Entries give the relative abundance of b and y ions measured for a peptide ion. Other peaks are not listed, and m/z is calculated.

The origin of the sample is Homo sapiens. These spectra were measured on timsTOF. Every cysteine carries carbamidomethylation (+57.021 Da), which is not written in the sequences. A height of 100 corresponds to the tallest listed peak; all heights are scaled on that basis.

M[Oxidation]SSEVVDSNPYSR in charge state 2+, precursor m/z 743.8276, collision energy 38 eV
322.107	47	b3
451.149	38	b4
522.267	34	y4
550.218	57	b5
636.310	13	y5
649.286	41	b6
723.342	41	y6
838.369	53	y7
851.345	18	b8
937.437	100	y8
1036.506	24	y9
1165.548	21	y10
1252.580	18	y11

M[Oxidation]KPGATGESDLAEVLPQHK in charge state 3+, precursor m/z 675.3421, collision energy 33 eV
495.713	100	b10²⁺
552.255	81	b11²⁺
721.436	49	y6
850.478	52	y7
874.944	51	y17²⁺
921.515	56	y8
990.420	56	b10

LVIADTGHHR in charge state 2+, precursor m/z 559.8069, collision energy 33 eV
213.160	27	b2
312.178	21	y2
326.244	10	b3
397.281	20	b4
449.237	15	y3
506.258	16	y4
607.306	42	y5
722.333	72	y6
793.370	100	y7
906.454	57	y8
1005.522	11	y9

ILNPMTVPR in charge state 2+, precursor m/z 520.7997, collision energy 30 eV
341.218	22	b3
472.288	58	y4
569.312	56	b5
603.328	5	y5
700.381	100	y6
814.424	31	y7
927.508	20	y8

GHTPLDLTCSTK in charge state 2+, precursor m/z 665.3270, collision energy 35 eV
506.272	40	b5
596.271	40	y5
621.299	100	b6
709.355	21	y6
824.382	6	y7
1034.519	30	y9
1135.566	46	y10

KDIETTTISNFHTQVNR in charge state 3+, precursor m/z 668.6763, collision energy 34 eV
388.230	54	y3
486.256	62	b4
516.289	86	y4
552.283	21	b10²⁺
617.337	69	y5
709.363	68	y12²⁺
744.870	68	b13²⁺
754.395	29	y6
824.408	10	y14²⁺
880.950	100	y15²⁺
901.464	34	y7
902.483	39	b8
915.455	19	b16²⁺
1102.539	76	y9
1215.623	67	y10

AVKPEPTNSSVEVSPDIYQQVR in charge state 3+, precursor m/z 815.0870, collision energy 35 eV
402.246	30	y3
462.743	52	b9²⁺
506.259	100	b10²⁺
509.769	80	y8²⁺
525.303	36	b5
530.305	67	y4
553.285	65	y9²⁺
555.793	82	b11²⁺
602.820	52	y10²⁺
620.314	70	b12²⁺
669.849	58	b13²⁺
693.368	55	y5
713.365	80	b14²⁺
723.404	32	b7
806.452	52	y6
819.404	24	b16²⁺
837.446	45	b8
921.479	50	y7
1011.511	50	b10
1018.532	60	y8
1085.537	64	b20²⁺
1105.564	36	y9
1110.579	24	b11
1135.071	31	b21²⁺
1204.632	15	y10
1239.622	32	b12
1333.675	26	y11
1425.722	6	b14

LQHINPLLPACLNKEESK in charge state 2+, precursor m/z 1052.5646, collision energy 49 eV
379.209	76	b3
606.336	100	b5
816.473	39	b7
929.557	53	b8
1175.573	98	y10

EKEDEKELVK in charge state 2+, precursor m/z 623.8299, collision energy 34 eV
258.145	91	b2
387.187	97	b3
488.308	77	y4
616.403	48	y5
631.257	85	b5
745.445	73	y6
860.472	32	y7
888.395	73	b7
989.515	59	y8
1001.479	14	b8
1100.547	65	b9
1117.610	100	y9

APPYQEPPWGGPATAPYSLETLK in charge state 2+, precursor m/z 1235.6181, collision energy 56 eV
361.245	55	y3
557.272	52	b5
686.314	100	b6
690.403	29	y6
950.519	35	y8
1066.499	21	b9
1123.521	28	b10
1180.542	22	b11
1290.694	22	y12

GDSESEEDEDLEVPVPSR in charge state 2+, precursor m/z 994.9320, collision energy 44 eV
359.204	35	y3
389.130	30	b4
476.162	26	b5
555.325	100	y5
605.205	17	b6
654.393	22	y6
734.247	24	b7
783.436	34	y7
849.274	32	b8
896.520	25	y8
978.317	27	b9
1011.547	7	y9
1093.344	22	b10
1140.589	22	y10
1206.428	18	b11
1255.616	26	y11
1335.471	8	b12
1384.659	10	y12
1434.539	3	b13

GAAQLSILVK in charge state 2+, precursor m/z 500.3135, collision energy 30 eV
200.103	30	b3
359.265	31	y3
472.349	37	y4
528.278	26	b6
559.381	100	y5
672.465	53	y6
800.524	17	y7
871.561	26	y8